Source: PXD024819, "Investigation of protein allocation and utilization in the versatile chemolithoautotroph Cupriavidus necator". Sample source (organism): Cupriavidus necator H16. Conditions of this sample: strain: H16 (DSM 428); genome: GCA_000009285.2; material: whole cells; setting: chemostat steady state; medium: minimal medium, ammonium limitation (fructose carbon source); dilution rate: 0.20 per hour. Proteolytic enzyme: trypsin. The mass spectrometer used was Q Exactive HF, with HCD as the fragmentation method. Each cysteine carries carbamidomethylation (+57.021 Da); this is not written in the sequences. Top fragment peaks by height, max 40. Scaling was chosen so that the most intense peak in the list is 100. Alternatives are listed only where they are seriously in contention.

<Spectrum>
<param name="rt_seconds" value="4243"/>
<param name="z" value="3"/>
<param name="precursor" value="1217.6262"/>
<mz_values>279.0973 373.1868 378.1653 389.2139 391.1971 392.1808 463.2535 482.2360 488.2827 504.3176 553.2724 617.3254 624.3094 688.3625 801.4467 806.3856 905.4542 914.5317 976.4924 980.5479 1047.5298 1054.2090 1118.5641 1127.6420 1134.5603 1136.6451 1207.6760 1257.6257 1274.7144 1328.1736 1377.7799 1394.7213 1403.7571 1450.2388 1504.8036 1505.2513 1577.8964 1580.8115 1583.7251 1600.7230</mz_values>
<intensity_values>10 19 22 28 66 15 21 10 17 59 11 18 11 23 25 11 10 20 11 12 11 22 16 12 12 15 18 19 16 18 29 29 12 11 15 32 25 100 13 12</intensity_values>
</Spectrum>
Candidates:
1. INYVPFQGGGEASASIMGGHVTVGIAGVSEFLPFIK with an M+1 precursor - 85%
2. another sequence or form - 15%
Elemental formula: C168H257N41O48S
Source protein: Probable extra-cytoplasmic solute receptor,putative component of transport system, tripartite tricarboxylate transport (TTT) family (H16_A3718, Q0K5E7)
Position in protein: 183-218
Measured neutral mass: 3649.857 Da (M+1 peak)
Interpreted peaks: 1580.8115 (y32^2) | 391.1971 (b3) | 504.3176 (y4) | 1377.7799 (y13) | 1394.7213 (y29^2) | 1577.8964 (y15) | 373.1868 (b3-H2O) | 1257.6257 (b26^2) | 1207.6760 (y11) | 1136.6451 (y10) | 980.5479 (y8) | 976.4924 (b9) | 1450.2388 (y30-NH3^2)